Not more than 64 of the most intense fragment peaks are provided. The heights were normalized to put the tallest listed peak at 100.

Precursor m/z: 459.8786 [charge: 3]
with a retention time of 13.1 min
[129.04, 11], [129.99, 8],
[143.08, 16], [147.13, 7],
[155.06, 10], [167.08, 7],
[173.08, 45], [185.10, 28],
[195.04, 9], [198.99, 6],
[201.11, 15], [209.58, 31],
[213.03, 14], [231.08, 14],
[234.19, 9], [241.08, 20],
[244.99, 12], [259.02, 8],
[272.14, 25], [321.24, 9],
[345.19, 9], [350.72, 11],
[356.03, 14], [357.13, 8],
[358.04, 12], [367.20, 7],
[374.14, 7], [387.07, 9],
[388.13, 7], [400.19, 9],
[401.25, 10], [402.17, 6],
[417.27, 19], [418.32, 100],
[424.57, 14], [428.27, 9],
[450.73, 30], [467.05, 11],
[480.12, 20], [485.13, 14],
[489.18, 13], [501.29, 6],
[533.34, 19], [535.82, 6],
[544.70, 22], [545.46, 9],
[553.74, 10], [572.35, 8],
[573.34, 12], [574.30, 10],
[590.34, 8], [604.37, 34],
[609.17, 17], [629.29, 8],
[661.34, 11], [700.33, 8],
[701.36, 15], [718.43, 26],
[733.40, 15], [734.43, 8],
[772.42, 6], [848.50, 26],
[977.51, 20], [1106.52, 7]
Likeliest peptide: AAEEEDEADPK[Label:13C(6)15N(2)]R[Label:13C(6)15N(4)]
ID confidence: 0.99
Modifications: a heavy SILAC label on K11 and a heavy SILAC label on R12; Formula: C42[13C]12H86N10[15N]6O25; Theoretical neutral mass: 1376.6175 Da; Precursor mass error: -2.5 ppm; Share of listed intensity explained: 40%; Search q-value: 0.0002; Order not shown by the fragments: none
Peak annotations: y1 = 185.10, y2 = 321.24, y3 = 418.32, y3++ = 209.58, y4 = 533.34, y5 = 604.37, y6 = 733.40, y6++ = 367.20, y7 = 848.50, y8 = 977.51, y8++ = 489.18, y9 = 1106.52, y9++ = 553.74, b2 = 143.08, b3 = 272.14, y1-H2O = 167.08, b4 or y3-NH3 = 401.25, y6 M+1 = 734.43

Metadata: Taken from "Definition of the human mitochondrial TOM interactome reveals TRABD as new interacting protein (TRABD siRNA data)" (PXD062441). The sample analysed here came from Homo sapiens. Experimental condition: strain: HEK293 Flp-In T-REx; material: whole cell lysate; medium: SILAC DMEM high glucose with 10% dialyzed FBS; time: 72 h after siRNA transfection; silac mix: TRABD siRNA versus non-targeting siRNA. The digest was prepared with trypsin. Instrument = Orbitrap Ascend; fragmentation = HCD. Expect fragment mass errors of up to 0.5 m/z.